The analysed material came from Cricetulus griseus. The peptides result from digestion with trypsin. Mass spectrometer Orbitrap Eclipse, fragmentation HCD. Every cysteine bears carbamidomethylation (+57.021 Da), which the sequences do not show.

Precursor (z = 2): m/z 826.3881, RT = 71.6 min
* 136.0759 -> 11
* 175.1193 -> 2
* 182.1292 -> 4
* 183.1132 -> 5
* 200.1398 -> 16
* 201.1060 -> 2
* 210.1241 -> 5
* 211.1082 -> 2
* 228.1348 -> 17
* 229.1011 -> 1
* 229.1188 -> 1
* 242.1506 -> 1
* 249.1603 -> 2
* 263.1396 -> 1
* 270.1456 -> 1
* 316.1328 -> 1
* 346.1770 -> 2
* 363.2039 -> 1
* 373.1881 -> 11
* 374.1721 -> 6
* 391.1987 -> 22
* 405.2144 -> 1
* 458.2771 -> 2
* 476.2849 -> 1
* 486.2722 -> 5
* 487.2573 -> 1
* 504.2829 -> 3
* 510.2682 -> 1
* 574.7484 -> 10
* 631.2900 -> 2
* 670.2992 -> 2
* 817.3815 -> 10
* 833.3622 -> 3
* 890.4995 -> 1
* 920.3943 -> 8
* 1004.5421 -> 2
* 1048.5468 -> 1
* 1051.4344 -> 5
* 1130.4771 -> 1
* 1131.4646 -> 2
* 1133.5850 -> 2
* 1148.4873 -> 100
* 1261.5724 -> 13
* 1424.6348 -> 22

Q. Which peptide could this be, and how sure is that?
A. QVYLPMSYCYATR, high, 99%

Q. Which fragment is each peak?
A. imm Y = 136.08, y1 = 175.12, a2 = 200.14, internal-PM-28 = 201.11, b2-18 = 210.12, b2-17 = 211.11, b2 = 228.13, internal-PM = 229.10, internal-VY = 263.14, internal-PMS = 316.13, a3 = 363.20, b3-18 = 373.19, b3-17 = 374.17, b3 = 391.20, a4 = 476.28, b4-18 = 486.27, b4-17 = 487.26, b4 = 504.28, y4 = 510.27, y9^2 = 574.75, y10^2 = 631.29, y5 = 670.30, parent-18^2 = 817.38, y6 = 833.36, y7 = 920.39, y8 = 1051.43, y9-18 = 1130.48, y9-17 = 1131.46, y9 = 1148.49, y10 = 1261.57, y11 = 1424.63